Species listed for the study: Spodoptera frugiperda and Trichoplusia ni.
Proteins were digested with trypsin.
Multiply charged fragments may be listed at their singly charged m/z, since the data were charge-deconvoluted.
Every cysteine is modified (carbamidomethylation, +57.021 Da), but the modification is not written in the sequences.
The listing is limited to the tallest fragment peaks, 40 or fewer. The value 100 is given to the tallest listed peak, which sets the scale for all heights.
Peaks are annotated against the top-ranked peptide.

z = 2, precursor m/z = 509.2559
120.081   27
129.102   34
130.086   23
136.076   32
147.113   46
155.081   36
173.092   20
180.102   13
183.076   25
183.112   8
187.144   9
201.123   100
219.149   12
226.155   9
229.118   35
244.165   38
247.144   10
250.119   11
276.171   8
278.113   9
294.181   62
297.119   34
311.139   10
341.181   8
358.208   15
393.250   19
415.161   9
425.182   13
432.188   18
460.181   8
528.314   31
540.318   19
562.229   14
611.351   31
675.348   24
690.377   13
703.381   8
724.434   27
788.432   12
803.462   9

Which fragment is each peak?
147.113 [y(1) +K], 294.181 [y(2) +F], 393.250 [y(3) +V], 540.318 [y(4) +F], 703.381 [y(5) +Y], 129.102 [y(1)-H2O], 130.086 [y(1)-NH3], 276.171 [y(2)-H2O], 183.076 [b(2)-H2O], 297.119 [b(3)-H2O], 460.181 [b(4)-H2O], 173.092 [a(2)], 425.182 [internal-NYF], 120.081 [immonium F], 136.076 [immonium Y]

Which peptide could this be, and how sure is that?
1) EANYFVFK	0.99

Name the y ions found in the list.
y1, y2, y3, y4 and y5.

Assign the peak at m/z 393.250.
m/z 393.250 is assigned as y(3), that is, the last 3 residues (VFK), charge 1+.